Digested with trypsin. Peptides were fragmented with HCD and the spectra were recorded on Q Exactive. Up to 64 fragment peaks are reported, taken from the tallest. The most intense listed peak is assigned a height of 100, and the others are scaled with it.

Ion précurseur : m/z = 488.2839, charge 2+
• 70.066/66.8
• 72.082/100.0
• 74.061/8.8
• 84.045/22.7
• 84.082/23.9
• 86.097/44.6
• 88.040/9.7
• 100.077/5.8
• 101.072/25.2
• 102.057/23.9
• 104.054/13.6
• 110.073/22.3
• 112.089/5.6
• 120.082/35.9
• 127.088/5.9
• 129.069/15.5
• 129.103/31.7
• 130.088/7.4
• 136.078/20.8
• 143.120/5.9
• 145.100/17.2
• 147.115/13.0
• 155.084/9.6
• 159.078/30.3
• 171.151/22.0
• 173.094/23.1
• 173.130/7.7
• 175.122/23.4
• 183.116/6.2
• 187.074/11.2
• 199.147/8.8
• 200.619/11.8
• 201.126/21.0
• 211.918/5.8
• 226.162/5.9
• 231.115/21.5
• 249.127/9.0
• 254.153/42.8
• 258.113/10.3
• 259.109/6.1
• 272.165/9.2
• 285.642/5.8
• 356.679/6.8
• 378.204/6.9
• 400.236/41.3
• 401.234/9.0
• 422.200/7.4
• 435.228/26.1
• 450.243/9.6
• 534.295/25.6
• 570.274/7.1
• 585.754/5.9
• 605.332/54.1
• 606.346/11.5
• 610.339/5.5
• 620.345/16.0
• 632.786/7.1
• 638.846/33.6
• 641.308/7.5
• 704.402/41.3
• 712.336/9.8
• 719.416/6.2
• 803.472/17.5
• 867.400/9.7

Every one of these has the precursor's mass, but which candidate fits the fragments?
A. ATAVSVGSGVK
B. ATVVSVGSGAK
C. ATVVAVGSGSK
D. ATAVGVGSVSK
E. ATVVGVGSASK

Answer: C
b and y ions matched to peaks: 3 for A, 6 for B, 9 for C, 3 for D and 6 for E.

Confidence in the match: confident, 99%
Identified fragments: 72.082 (V immonium), 74.061 (T immonium), 84.082 (K-NH3 immonium), 129.103 (y1-H2O), 130.088 (y1-NH3), 145.100 (a2), 147.115 (y1), 155.084 (b2-H2O), 173.094 (b2), 254.153 (b3-H2O), 272.165 (b3), 378.204 (y4), 435.228 (y5), 534.295 (y6), 605.332 (y7), 704.402 (y8), 803.472 (y9)